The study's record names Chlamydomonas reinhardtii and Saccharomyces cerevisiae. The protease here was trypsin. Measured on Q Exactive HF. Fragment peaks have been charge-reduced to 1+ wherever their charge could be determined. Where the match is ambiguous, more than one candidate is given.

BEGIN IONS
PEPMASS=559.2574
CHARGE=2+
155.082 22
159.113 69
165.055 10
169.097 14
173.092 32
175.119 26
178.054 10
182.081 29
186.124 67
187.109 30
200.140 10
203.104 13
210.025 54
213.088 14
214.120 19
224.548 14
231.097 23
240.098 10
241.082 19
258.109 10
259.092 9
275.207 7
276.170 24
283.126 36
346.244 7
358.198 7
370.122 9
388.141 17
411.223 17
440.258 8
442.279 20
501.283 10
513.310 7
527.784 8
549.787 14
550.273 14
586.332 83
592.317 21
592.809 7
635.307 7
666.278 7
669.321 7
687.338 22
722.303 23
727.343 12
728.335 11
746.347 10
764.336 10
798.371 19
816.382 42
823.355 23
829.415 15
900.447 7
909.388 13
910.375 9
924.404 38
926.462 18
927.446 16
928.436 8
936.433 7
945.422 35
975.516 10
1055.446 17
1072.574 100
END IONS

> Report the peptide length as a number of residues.
A total of 9 residues.

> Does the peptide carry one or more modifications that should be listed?
The answer is no.

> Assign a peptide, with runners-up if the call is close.
* ATEEEFKTY (0.99)

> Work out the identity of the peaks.
b2-H2O+	155.08
b2+	173.09
y1+	182.08
y2+	283.13
y3+	411.22
y5-H2O+	669.32
y5+	687.34
y6-H2O+	798.37
y6+	816.38
b8+	936.43
y7+	945.42

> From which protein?
Eukaryotic translation initiation factor 3 subunit A (RPG1, P38249, Saccharomyces cerevisiae), residues 316 to 324.